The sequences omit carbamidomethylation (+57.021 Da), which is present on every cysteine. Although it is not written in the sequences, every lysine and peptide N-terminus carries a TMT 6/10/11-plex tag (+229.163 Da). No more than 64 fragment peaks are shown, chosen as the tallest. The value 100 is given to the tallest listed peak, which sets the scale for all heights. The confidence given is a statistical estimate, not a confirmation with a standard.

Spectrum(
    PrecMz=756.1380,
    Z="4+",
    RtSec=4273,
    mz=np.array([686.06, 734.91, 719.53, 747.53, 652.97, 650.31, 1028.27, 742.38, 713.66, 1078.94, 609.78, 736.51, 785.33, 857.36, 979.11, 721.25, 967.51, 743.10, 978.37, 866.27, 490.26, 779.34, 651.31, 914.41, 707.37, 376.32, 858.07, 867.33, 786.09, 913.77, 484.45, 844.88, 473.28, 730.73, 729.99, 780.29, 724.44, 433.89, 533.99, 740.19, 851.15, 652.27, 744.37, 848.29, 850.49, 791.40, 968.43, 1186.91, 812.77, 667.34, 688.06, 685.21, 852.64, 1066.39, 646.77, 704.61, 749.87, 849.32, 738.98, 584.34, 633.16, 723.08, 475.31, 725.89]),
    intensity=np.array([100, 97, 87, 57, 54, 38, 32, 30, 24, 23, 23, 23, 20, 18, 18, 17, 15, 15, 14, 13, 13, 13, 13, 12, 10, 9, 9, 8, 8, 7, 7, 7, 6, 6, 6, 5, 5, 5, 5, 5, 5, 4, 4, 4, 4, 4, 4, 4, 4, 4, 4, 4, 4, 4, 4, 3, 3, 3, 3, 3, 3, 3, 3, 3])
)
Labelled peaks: y10++ 719.53, y3 650.31, b15++ 1028.27, b16++ 1078.94, b12++ 857.36, y6 967.51, b14++ 978.37, y5 866.27, y2 490.26, y4 779.34, y3 isotope 651.31, b13++ 914.41, y1 376.32, y5 isotope 867.33, y2-NH3 473.28, y4 isotope 780.29, y6 isotope 968.43
Matches:
  KAIEDEGGNPDEIEVTSECNK	99%
PTMs: only the fixed ones
Calculated monoisotopic mass: 3020.5217 Da
Error: +0.4 ppm
Cleavages seen: 10 of 20
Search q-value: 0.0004
Measured neutral mass: 3020.523 Da
Residues whose order the peaks leave open: K1-D11

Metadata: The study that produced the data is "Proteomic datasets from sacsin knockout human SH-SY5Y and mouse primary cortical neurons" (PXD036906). The analysed material came from Mus musculus. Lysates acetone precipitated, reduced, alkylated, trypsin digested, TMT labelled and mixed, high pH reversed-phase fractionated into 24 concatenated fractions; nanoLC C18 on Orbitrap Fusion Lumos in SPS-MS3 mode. Proteolysis was carried out with trypsin. Ion dissociation was performed by CID. MS2 resolution: low (0.5 m/z tolerance).